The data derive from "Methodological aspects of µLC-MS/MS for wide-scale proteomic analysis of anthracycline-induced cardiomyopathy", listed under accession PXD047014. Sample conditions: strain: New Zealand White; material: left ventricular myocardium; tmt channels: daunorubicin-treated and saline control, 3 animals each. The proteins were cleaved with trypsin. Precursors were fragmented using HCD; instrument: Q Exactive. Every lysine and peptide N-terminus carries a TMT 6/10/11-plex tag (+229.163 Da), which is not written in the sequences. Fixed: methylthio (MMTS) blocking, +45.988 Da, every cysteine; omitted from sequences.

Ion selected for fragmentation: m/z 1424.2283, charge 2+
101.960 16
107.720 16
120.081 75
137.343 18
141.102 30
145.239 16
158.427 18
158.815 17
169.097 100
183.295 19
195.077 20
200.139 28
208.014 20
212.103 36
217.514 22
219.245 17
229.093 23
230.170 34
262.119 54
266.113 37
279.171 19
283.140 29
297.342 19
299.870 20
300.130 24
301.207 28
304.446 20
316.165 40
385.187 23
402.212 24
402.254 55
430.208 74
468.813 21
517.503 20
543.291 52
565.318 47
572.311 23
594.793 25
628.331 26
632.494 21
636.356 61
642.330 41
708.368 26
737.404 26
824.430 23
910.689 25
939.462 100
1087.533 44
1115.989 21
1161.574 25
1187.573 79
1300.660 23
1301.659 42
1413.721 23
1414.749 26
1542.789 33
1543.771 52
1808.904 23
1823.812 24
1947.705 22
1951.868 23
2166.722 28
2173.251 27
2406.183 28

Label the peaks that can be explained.
y2 +LF 279.171 | y6 708.368 | b1 +A 301.207 | b2 +T 402.254 | b3 +Y 565.318 | b4 +A 636.356 | b5 +T 737.404 | b6 +S 824.430 | b7 +D 939.462 | b9 +FT 1187.573 | b10 +L 1300.660 | b12 +LE 1542.789 | int. ANP 283.140 | int. NNA 300.130 | int. PAF 316.165 | int. NPAF 430.208 | int. PAFNL 543.291 | F immonium 120.081 | intact tag 230.170

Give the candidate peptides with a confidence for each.
ATYATSDFTLLELNNAANPAFNLF
Match confidence: 99%

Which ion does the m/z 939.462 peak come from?
The peak at m/z 939.462 is b7: the first 7 residues (ATYATSD), charge 1+.

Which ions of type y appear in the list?
y2 and y6.

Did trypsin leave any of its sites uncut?
There are none.